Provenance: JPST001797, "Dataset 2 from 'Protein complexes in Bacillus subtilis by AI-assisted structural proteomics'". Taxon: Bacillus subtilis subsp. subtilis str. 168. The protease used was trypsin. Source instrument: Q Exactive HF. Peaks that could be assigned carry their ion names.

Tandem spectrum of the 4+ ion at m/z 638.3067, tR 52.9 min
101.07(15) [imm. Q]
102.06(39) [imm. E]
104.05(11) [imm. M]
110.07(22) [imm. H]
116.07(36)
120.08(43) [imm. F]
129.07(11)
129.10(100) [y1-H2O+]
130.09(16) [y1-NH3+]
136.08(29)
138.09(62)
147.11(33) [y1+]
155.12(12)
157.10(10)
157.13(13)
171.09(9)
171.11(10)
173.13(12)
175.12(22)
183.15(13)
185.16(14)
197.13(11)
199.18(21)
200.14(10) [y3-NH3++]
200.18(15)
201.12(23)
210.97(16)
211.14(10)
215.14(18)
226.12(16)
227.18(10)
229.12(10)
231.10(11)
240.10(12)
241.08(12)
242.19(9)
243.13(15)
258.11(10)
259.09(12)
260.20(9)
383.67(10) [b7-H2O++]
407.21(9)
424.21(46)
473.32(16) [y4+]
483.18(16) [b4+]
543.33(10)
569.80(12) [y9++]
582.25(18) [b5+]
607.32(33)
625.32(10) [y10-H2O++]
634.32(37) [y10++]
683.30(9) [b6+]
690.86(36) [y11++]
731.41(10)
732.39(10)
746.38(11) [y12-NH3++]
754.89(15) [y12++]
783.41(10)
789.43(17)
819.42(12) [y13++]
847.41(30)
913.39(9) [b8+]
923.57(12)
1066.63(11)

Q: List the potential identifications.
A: DTHEVTTEEQIEEEM[+15.9949]FLGLRK
How sure: secure, 98%